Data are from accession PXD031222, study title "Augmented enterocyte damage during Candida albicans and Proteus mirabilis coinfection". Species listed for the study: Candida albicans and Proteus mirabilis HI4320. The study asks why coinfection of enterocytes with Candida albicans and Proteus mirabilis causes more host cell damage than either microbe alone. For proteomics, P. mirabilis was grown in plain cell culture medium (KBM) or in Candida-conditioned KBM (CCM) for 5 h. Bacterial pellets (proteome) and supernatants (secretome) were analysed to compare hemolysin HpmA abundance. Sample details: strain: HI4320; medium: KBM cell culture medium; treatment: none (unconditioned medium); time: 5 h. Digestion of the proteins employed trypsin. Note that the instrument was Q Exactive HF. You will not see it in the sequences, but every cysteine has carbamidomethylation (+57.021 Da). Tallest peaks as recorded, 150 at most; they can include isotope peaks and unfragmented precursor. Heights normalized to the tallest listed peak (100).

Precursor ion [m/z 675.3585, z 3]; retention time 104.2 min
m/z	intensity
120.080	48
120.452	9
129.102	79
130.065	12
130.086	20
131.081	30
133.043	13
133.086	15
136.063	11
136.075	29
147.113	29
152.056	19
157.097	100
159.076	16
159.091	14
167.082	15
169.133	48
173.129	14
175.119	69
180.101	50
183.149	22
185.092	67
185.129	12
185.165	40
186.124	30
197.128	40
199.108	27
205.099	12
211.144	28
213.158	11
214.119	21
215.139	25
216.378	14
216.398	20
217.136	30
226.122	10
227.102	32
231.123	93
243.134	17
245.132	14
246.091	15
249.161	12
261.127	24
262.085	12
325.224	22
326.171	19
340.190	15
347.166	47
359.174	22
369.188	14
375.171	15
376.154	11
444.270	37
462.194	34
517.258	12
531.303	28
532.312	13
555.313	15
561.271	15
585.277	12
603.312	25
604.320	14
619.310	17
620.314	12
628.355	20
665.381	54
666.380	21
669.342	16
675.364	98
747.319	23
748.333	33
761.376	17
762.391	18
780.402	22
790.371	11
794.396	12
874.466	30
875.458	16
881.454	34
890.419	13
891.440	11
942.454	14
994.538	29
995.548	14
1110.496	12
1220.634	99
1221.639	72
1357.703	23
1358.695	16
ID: GTPSPVKHPELTDMVIFR (90%)
Modified residues: none | Elemental formula: C91H146N24O26S | Precursor mass error: -1.2 ppm | Cleavages seen: 8 of 17 | Protein match: Isocitrate dehydrogenase [NADP] (icd, B4EVG5) | Protein positions: 137-154
Fragment annotation:
y1: 175.119
y5: 665.381
y6: 780.402
y7: 881.454
y8: 994.538
y10: 1220.634
y11: 1357.703
b2: 159.076
y6-H2O: 762.391
a2: 131.081
prec+++: 675.364
int. PVK: 325.224
int. PEL: 340.190
imm. F: 120.080
y5 M+1: 666.380
y8 M+1: 995.548
y10 M+1: 1221.639